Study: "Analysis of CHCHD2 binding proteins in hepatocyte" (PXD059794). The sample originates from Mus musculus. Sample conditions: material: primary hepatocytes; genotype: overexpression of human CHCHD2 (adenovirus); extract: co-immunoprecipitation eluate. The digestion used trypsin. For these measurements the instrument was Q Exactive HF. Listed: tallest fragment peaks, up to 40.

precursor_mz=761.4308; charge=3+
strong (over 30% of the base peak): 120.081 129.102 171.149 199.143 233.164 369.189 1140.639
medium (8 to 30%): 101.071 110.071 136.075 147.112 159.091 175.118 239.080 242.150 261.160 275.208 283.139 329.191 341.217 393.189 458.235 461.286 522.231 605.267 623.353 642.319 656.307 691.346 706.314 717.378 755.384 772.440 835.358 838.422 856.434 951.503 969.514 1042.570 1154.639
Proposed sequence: VVDSLQLTGTKPVATPVDWKK
Conf.: fairly confident, 90%
PTMs: none; Molecular formula: C104H172N26O31; Theoretical neutral mass: 2281.2682 Da; Mass error: +1.0 ppm; Explained intensity: 42%; Bond coverage: 6 of 20; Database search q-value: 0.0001; Source protein: Peroxiredoxin-6 (Prdx6, O08709); Measured neutral mass: 2281.271 Da; Residues whose order the peaks leave open: D3-K11, P12-T15, P16-D18
Annotation:
imm Q: 101.071
y1-H2O: 129.102
y1: 147.112
imm W: 159.091
a2: 171.149
b2: 199.143
y2: 275.208
y5-H2O 2+: 329.191
y3: 461.286
y6: 772.440
y19 2+: 1042.570
y10: 1140.639
Probable second peptide in the scan: FLSNGHVTIPGQQDKDMFQETM(ox)EAM(ox)R (4+, m/z 761.35): y1 175.118, b2 261.160, y3 393.189, y4 522.231, b7 755.384, b8 856.434, b9 969.514